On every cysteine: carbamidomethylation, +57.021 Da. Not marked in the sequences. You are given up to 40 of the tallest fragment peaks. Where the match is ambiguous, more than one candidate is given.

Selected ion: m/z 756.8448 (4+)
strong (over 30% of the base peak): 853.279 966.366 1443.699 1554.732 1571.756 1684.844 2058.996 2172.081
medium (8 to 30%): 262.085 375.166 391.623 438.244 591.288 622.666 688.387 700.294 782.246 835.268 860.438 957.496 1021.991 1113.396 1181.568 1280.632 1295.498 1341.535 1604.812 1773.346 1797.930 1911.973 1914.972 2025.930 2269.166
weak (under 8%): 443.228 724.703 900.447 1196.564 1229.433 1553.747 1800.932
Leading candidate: TCSDSCAALM(ox)NLIQYVASYGDLHGPHK (near certain, 99%)
Modifications: oxidation on M10
Precursor mass error: -2.5 ppm
Cleavages seen: 14 of 26
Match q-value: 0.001
Protein's organism: Mus musculus
Precursor neutral mass: 3023.350 Da
Annotation:
mz,ion
262.085,b2
375.166,LM(ox)N internal
438.244,y4
591.288,y11(2+)
688.387,y6
724.703,y19(3+)
782.246,b7
835.268,b8-H2O
853.279,b8
860.438,y8
966.366,b9
1113.396,b10
1181.568,y11
1280.632,y12
1443.699,y13
1553.747,y14-H2O
1554.732,y14-NH3
1571.756,y14
1684.844,y15
1797.930,y16
1911.973,y17
2058.996,y18
2172.081,y19

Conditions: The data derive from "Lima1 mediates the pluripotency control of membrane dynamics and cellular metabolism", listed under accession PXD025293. Sample organism: Mus musculus. Experimental condition: treatment: proximity-dependent biotinylation of Lima1 interactors; extract: anti-biotin antibody enrichment of biotinylated peptides. Protein digestion was performed with trypsin. The mass spectrometer was timsTOF Pro. Fragments with a clear isotope pattern were recalculated as singly charged ions.